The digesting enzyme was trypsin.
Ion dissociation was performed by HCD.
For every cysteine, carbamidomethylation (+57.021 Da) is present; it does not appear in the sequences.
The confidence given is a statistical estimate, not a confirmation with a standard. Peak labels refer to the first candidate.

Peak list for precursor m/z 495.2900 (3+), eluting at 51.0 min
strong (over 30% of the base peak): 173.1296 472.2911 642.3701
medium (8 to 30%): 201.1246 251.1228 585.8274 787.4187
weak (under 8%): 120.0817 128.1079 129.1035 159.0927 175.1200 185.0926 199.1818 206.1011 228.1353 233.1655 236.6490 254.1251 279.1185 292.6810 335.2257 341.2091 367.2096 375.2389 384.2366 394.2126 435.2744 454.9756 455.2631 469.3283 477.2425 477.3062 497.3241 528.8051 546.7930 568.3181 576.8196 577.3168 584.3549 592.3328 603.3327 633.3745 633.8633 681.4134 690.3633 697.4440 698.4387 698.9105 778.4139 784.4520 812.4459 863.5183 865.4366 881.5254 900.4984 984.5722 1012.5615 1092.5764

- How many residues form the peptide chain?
  Number of residues: 13.

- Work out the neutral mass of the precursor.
  Applying (m/z − 1.00728) × 3 yields 1482.848 Da.

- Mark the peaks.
  642.3701 y11(2+), 173.1296 a2, 472.2911 y4, 585.8274 y10(2+), 201.1246 b2, 787.4187 y7, 236.6490 y4(2+), 690.3633 y6, 881.5254 b8, 175.1200 y1, 603.3327 y5, 584.3549 b5, 384.2366 int(LNR), 633.8633 y11-NH3(2+), 863.5183 b8-H2O, 697.4440 b6, 900.4984 y8, 455.2631 y4-NH3, 375.2389 y3, 577.3168 y10-NH3(2+), 228.1353 y4-NH3(2+), 528.8051 y9(2+), 185.0926 int(PS), 698.9105 y12(2+), 497.3241 int(LLNR), 984.5722 a9, 1012.5615 b9, 576.8196 y10-H2O(2+), 292.6810 b5(2+), 394.2126 y7(2+)

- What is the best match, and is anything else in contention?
  SLLNRLPSMPSIR (99%)

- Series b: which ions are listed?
  b2, b5, b6, b8 and b9.

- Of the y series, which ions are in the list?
  y1, y3, y4, y5, y6, y7, y8, y9, y10, y11 and y12.

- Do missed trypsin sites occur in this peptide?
  The peptide has 1, after R5.

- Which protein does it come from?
  Trem-like transcript 2 protein (TREML2, Q5T2D2), residues 250 to 262.